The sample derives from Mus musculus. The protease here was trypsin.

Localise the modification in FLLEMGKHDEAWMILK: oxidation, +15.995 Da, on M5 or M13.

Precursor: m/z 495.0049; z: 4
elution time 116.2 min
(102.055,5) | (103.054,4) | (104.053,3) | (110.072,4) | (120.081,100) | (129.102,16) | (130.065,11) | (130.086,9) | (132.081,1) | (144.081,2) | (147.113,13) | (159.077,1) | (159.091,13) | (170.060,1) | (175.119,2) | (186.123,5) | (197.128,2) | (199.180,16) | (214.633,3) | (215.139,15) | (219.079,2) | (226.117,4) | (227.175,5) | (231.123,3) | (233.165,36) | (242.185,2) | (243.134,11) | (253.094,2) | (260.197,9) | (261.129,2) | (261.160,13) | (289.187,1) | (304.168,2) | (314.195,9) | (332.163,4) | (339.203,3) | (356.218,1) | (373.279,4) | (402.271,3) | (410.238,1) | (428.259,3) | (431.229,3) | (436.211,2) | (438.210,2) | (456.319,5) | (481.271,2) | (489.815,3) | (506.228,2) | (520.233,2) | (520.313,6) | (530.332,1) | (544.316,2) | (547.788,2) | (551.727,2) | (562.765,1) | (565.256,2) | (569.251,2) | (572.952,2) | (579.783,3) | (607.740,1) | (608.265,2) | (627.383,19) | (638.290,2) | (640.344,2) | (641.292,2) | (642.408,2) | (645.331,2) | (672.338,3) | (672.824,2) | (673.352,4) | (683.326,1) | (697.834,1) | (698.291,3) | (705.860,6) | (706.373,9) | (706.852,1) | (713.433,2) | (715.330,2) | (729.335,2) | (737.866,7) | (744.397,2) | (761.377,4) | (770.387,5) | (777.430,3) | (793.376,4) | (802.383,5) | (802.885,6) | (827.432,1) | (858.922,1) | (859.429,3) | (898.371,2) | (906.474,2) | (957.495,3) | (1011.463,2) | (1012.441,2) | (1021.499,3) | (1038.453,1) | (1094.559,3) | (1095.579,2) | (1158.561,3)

A fit to y4 at 520.313, y9²⁺ at 579.783 and y8 at 1021.499 is obtained with M13 and not with M5. Site: M13. Peptide: FLLEMGKHDEAWM[+15.9949]ILK.

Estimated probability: 0.99
Peaks accounted for: immonium E = 102.055 | immonium M = 104.053 | immonium H = 110.072 | immonium F = 120.081 | y1-H2O = 129.102 | y1-NH3 = 130.086 | y1 = 147.113 | immonium W = 159.091 | int. GK = 186.123 | int. LL-CO = 199.180 | int. LE-CO = 215.139 | int. LL = 227.175 | a2 = 233.165 | y2-H2O = 242.185 | int. LE = 243.134 | int. HD = 253.094 | y2 = 260.197 | int. M[+15.9949]I = 261.129 | b2 = 261.160 | int. LLE = 356.218 | y3 = 373.279 | int. GKHD = 438.210 | y4-CH4SO = 456.319 | y4 = 520.313 | y9-CH4SO²⁺ = 547.788 | y14³⁺ = 572.952 | y9²⁺ = 579.783 | y11-CH4SO²⁺ = 640.344 | y11²⁺ = 672.338 | y12-CH4SO²⁺ = 705.860 | y6-CH4SO = 713.433 | y12²⁺ = 737.866 | y13-CH4SO²⁺ = 770.387 | y6 = 777.430 | y13-H2O²⁺ = 793.376 | y13²⁺ = 802.383 | y13²⁺ isotope = 802.885 | y14²⁺ = 858.922 | y14²⁺ isotope = 859.429 | y7 = 906.474 | y8 = 1021.499 | y9-CH4SO = 1094.559 | y9 = 1158.561